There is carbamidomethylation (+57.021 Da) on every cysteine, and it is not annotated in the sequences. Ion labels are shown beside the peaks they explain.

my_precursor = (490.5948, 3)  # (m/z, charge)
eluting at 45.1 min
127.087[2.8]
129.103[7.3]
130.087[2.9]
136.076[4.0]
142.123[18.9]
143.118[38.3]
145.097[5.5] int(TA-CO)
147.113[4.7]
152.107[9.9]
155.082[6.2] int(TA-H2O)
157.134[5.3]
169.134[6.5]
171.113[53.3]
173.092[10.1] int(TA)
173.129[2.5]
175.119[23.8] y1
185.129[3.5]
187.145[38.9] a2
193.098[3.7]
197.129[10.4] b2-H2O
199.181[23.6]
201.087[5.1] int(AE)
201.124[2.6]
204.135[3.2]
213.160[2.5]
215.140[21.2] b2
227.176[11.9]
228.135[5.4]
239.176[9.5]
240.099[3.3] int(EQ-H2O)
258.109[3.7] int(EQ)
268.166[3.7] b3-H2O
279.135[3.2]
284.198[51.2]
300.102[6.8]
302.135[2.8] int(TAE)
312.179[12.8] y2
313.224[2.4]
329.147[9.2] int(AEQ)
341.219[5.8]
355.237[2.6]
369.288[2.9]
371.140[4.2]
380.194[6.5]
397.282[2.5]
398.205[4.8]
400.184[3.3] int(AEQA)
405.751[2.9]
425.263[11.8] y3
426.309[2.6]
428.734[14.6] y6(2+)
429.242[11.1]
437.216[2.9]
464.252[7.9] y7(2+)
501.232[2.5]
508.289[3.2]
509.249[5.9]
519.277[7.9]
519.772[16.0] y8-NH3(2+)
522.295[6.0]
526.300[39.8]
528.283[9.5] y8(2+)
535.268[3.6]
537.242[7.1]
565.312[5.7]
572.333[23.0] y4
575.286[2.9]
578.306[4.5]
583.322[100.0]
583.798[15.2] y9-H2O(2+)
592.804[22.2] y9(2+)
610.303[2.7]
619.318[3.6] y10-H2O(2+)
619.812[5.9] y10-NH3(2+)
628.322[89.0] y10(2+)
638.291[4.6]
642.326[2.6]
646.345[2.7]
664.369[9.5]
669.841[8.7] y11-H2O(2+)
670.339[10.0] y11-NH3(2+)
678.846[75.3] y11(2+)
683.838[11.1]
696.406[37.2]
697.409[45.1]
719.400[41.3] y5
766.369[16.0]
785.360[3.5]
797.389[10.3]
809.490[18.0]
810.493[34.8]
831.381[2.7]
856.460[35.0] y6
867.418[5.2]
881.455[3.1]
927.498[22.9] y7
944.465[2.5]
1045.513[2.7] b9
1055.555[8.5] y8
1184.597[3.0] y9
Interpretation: LTAEQAHFFLHR
Certainty: firm
Molecular formula: C68H100N20O17
Precursor error: +3.4 ppm
Intensity explained: 44%
Cleavages seen: 11 of 11
Stretches of unproven order: none
Probably mixed in: AVLLGPPGAGK [z=2] - y1 = 147.113, b2 = 171.113, y2 = 204.135, b3 = 284.198, b4 = 397.282, y6 = 526.300, y7 = 583.322, y8 = 696.406, y9 = 809.490

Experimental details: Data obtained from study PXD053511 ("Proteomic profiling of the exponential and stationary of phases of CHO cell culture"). Sampled organism(s): Cricetulus griseus. Experimental condition: strain: CHO-K1GS (non-antibody producing); material: cell pellet; medium: CD FortiCHO with 4 mM L-glutamine; treatment: cycloheximide before harvest; dose: 100 µg/ml for 5 min; time: 96 h (exponential phase). Proteins were digested with trypsin. Instrument = Orbitrap Eclipse; fragmentation = HCD.